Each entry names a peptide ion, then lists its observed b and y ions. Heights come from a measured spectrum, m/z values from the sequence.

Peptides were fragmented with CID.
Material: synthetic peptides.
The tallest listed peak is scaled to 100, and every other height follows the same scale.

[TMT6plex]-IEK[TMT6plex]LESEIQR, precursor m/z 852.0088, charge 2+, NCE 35
peak 343.254 / 14 "b1" | peak 416.262 / 27 "y3" | peak 472.297 / 23 "b2" | peak 536.344 / 9 "b5^2+" | peak 545.304 / 5 "y4" | peak 579.860 / 9 "b6^2+" | peak 616.364 / 64 "y8^2+" | peak 632.336 / 100 "y5"
peak 644.382 / 50 "b7^2+" | peak 680.885 / 32 "y9^2+" | peak 700.924 / 50 "b8^2+" | peak 761.379 / 18 "y6" | peak 764.953 / 45 "b9^2+" | peak 829.555 / 45 "b3" | peak 874.463 / 18 "y7" | peak 942.639 / 27 "b4"
peak 1071.681 / 91 "b5" | peak 1158.714 / 9 "b6" | peak 1231.721 / 32 "y8" | peak 1287.756 / 59 "b7" | peak 1360.763 / 32 "y9" | peak 1400.840 / 14 "b8" | peak 1528.899 / 41 "b9"

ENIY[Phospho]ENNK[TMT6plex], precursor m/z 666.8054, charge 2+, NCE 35
peak 244.093 / 9 "b2" | peak 357.177 / 16 "b3" | peak 376.276 / 65 "y1" | peak 488.721 / 27 "y5^2+" | peak 490.319 / 61 "y2" | peak 545.263 / 100 "y6^2+" | peak 600.207 / 22 "b4" | peak 602.284 / 21 "y7^2+"
peak 604.362 / 83 "y3" | peak 729.249 / 12 "b5" | peak 733.404 / 77 "y4" | peak 843.292 / 8 "b6" | peak 957.335 / 14 "b7" | peak 976.434 / 88 "y5" | peak 1089.518 / 9 "y6"

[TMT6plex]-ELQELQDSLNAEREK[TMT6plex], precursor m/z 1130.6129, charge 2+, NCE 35
peak 359.213 / 7 "b1" | peak 376.276 / 6 "y1" | peak 472.297 / 9 "b2" | peak 505.318 / 3 "y2" | peak 588.333 / 7 "y8^2+" | peak 600.355 / 12 "b3" | peak 645.846 / 1 "y9^2+" | peak 661.419 / 22 "y3"
peak 729.398 / 23 "b4" | peak 766.418 / 6 "y11^2+" | peak 790.462 / 4 "y4" | peak 830.939 / 3 "y12^2+" | peak 842.482 / 15 "b5" | peak 861.499 / 8 "y5" | peak 878.457 / 3 "b13^2+" | peak 894.968 / 2 "y13^2+"
peak 942.979 / 10 "b14^2+" | peak 951.510 / 27 "y14^2+" | peak 970.541 / 11 "b6" | peak 975.542 / 12 "y6" | peak 1085.568 / 100 "b7" | peak 1088.626 / 8 "y7" | peak 1172.600 / 6 "b8" | peak 1175.658 / 100 "y8"
peak 1285.684 / 4 "b9" | peak 1290.685 / 11 "y9" | peak 1399.727 / 6 "b10" | peak 1418.744 / 8 "y10" | peak 1470.764 / 3 "b11" | peak 1531.828 / 12 "y11" | peak 1599.806 / 11 "b12" | peak 1660.870 / 7 "y12"
peak 1755.907 / 3 "b13" | peak 1788.929 / 3 "y13" | peak 1884.950 / 5 "b14" | peak 1902.013 / 5 "y14"

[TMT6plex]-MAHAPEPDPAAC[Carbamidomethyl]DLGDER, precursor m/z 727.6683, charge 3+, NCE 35
peak 285.157 / 5 "b3^2+" | peak 304.162 / 14 "y2" | peak 320.676 / 3 "b4^2+" | peak 361.211 / 2 "b1" | peak 369.202 / 2 "b5^2+" | peak 419.188 / 4 "y3" | peak 432.248 / 5 "b2" | peak 433.723 / 19 "b6^2+"
peak 476.210 / 2 "y4" | peak 482.250 / 2 "b7^2+" | peak 539.763 / 100 "b8^2+" | peak 552.243 / 26 "y10^2+" | peak 569.307 / 20 "b3" | peak 588.289 / 3 "b9^2+" | peak 589.294 / 12 "y5" | peak 609.756 / 2 "y11^2+"
peak 623.808 / 11 "b10^2+" | peak 640.344 / 47 "b4" | peak 658.283 / 35 "y12^2+" | peak 659.327 / 16 "b11^2+" | peak 704.321 / 5 "y6" | peak 739.342 / 2 "b12^2+" | peak 771.330 / 23 "y14^2+" | peak 796.855 / 17 "b13^2+"
peak 806.849 / 10 "y15^2+" | peak 853.397 / 3 "b14^2+" | peak 864.352 / 8 "y7" | peak 866.439 / 23 "b6" | peak 935.389 / 10 "y8" | peak 939.422 / 35 "b16^2+" | peak 1003.943 / 3 "b17^2+" | peak 1006.426 / 3 "y9"
peak 1078.519 / 10 "b8" | peak 1103.479 / 56 "y10" | peak 1218.505 / 1 "y11" | peak 1315.558 / 12 "y12" | peak 1317.646 / 3 "b11"

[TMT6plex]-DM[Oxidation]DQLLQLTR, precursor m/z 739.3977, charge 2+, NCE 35
peak 276.167 / 2 "y2" | peak 345.197 / 18 "b1" | peak 372.242 / 4 "y6^2+" | peak 389.251 / 4 "y3" | peak 492.233 / 3 "b2" | peak 517.309 / 7 "y4" | peak 607.260 / 59 "b3" | peak 630.393 / 7 "y5"
peak 743.477 / 4 "y6" | peak 848.402 / 11 "b5" | peak 871.536 / 100 "y7" | peak 961.486 / 12 "b6" | peak 986.563 / 6 "y8" | peak 1089.545 / 9 "b7" | peak 1133.598 / 11 "y9" | peak 1202.629 / 6 "b8"
peak 1303.677 / 8 "b9"

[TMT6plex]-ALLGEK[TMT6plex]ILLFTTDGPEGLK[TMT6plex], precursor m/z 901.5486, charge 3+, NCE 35
peak 301.207 / 6 "b1" | peak 338.216 / 1 "y4^2+" | peak 376.276 / 38 "y1" | peak 386.742 / 3 "y5^2+" | peak 414.291 / 8 "b2" | peak 415.253 / 3 "y6^2+" | peak 472.766 / 19 "y7^2+" | peak 489.360 / 18 "y2"
peak 523.290 / 6 "y8^2+" | peak 527.375 / 6 "b3" | peak 535.852 / 9 "b6^2+" | peak 546.381 / 16 "y3" | peak 573.814 / 2 "y9^2+" | peak 584.397 / 7 "b4" | peak 592.394 / 21 "b7^2+" | peak 647.348 / 3 "y10^2+"
peak 648.936 / 39 "b8^2+" | peak 675.424 / 8 "y4" | peak 703.890 / 5 "y11^2+" | peak 705.478 / 52 "b9^2+" | peak 713.440 / 15 "b5" | peak 760.432 / 5 "y12^2+" | peak 772.477 / 22 "y5" | peak 779.013 / 29 "b10^2+"
peak 816.974 / 12 "y13^2+" | peak 829.498 / 81 "y6" | peak 880.060 / 100 "b12^2+" | peak 937.574 / 59 "b13^2+" | peak 944.525 / 23 "y7" | peak 966.085 / 15 "b14^2+" | peak 995.603 / 6 "y14^2+" | peak 1014.611 / 6 "b15^2+"
peak 1045.573 / 15 "y8" | peak 1060.124 / 5 "y15^2+" | peak 1070.697 / 7 "b6" | peak 1079.132 / 9 "b16^2+" | peak 1088.635 / 11 "y16^2+" | peak 1107.643 / 7 "b17^2+" | peak 1145.177 / 5 "y17^2+" | peak 1146.620 / 11 "y9"
peak 1164.185 / 18 "b18^2+" | peak 1183.781 / 5 "b7" | peak 1201.719 / 16 "y18^2+" | peak 1293.689 / 11 "y10" | peak 1296.865 / 4 "b8" | peak 1406.773 / 5 "y11" | peak 1409.950 / 3 "b9" | peak 1519.857 / 3 "y12"
peak 1557.018 / 2 "b10" | peak 1658.066 / 1 "b11" | peak 1874.140 / 2 "b13"

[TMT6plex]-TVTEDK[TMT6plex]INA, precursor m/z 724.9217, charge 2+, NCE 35
peak 331.218 / 13 "b1" | peak 430.286 / 10 "b2" | peak 459.758 / 5 "y6^2+" | peak 531.334 / 6 "b3" | peak 559.816 / 2 "y8^2+" | peak 566.834 / 37 "b6^2+" | peak 623.376 / 57 "b7^2+" | peak 660.377 / 18 "b4"
peak 674.440 / 66 "y4" | peak 680.398 / 100 "b8^2+" | peak 775.404 / 65 "b5" | peak 789.467 / 15 "y5" | peak 918.509 / 7 "y6" | peak 1019.557 / 17 "y7" | peak 1118.625 / 13 "y8" | peak 1132.661 / 1 "b6"

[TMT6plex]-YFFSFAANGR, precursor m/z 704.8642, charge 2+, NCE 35
peak 232.140 / 2 "y2" | peak 346.183 / 3 "y3" | peak 393.234 / 55 "b1" | peak 417.220 / 8 "y4" | peak 488.258 / 14 "y5" | peak 540.302 / 42 "b2" | peak 635.326 / 16 "y6" | peak 687.370 / 46 "b3"
peak 722.358 / 38 "y7" | peak 774.402 / 30 "b4" | peak 869.426 / 58 "y8" | peak 921.471 / 32 "b5" | peak 992.508 / 41 "b6" | peak 1016.495 / 100 "y9" | peak 1063.545 / 31 "b7" | peak 1177.588 / 13 "b8"
peak 1234.609 / 14 "b9"

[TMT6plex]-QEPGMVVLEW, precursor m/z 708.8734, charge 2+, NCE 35
peak 205.097 / 3 "y1" | peak 334.140 / 18 "y2" | peak 358.229 / 5 "b1" | peak 447.224 / 28 "y3" | peak 487.271 / 36 "b2" | peak 546.292 / 28 "y4" | peak 584.324 / 3 "b3" | peak 641.346 / 3 "b4"
peak 645.361 / 13 "y5" | peak 772.386 / 26 "b5" | peak 871.455 / 98 "b6" | peak 930.475 / 23 "y8" | peak 970.523 / 100 "b7" | peak 1059.518 / 3 "y9" | peak 1083.607 / 69 "b8" | peak 1212.650 / 30 "b9"

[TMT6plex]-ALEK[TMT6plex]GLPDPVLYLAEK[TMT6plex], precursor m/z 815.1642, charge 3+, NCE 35
peak 376.276 / 5 "y1" | peak 450.800 / 2 "b4^2+" | peak 479.310 / 3 "b5^2+" | peak 505.318 / 5 "y2" | peak 535.852 / 17 "b6^2+" | peak 543.334 / 2 "b3" | peak 576.355 / 10 "y3" | peak 581.358 / 1 "y8^2+"
peak 641.892 / 100 "b8^2+" | peak 687.398 / 2 "y10^2+" | peak 689.440 / 7 "y4" | peak 690.419 / 3 "b9^2+" | peak 739.953 / 11 "b10^2+" | peak 772.450 / 2 "y12^2+" | peak 796.495 / 10 "b11^2+" | peak 852.503 / 8 "y5"
peak 878.026 / 7 "b12^2+" | peak 934.568 / 5 "b13^2+" | peak 951.079 / 1 "y13^2+" | peak 965.587 / 5 "y6" | peak 970.087 / 4 "b14^2+" | peak 1015.601 / 1 "y14^2+" | peak 1034.608 / 3 "b15^2+" | peak 1070.697 / 4 "b6"
peak 1072.143 / 2 "y15^2+" | peak 1161.708 / 39 "y8" | peak 1282.777 / 2 "b8" | peak 1373.788 / 4 "y10"

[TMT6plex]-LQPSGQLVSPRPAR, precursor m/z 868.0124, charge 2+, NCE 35
peak 343.254 / 82 "b1" | peak 471.313 / 100 "b2" | peak 596.363 / 18 "y5" | peak 632.860 / 18 "y12^2+" | peak 655.398 / 18 "b4" | peak 683.395 / 36 "y6" | peak 696.889 / 27 "y13^2+" | peak 712.419 / 9 "b5"
peak 780.957 / 55 "b13^2+" | peak 782.463 / 36 "y7" | peak 840.478 / 45 "b6" | peak 953.562 / 18 "b7" | peak 1052.630 / 55 "b8" | peak 1139.662 / 36 "b9" | peak 1236.715 / 9 "b10" | peak 1264.712 / 64 "y12"
peak 1392.771 / 55 "y13" | peak 1560.906 / 36 "b13"

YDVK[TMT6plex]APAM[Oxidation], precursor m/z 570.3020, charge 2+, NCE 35
peak 166.053 / 5 "y1" | peak 237.090 / 6 "y2" | peak 279.098 / 3 "b2" | peak 334.143 / 66 "y3" | peak 378.166 / 2 "b3" | peak 381.723 / 2 "y5^2+" | peak 403.734 / 1 "b5^2+" | peak 405.180 / 24 "y4"
peak 431.257 / 13 "y6^2+" | peak 452.260 / 8 "b6^2+" | peak 487.779 / 21 "b7^2+" | peak 488.770 / 7 "y7^2+" | peak 735.424 / 28 "b4" | peak 762.438 / 12 "y5" | peak 806.461 / 100 "b5" | peak 861.507 / 1 "y6"
peak 974.551 / 14 "b7"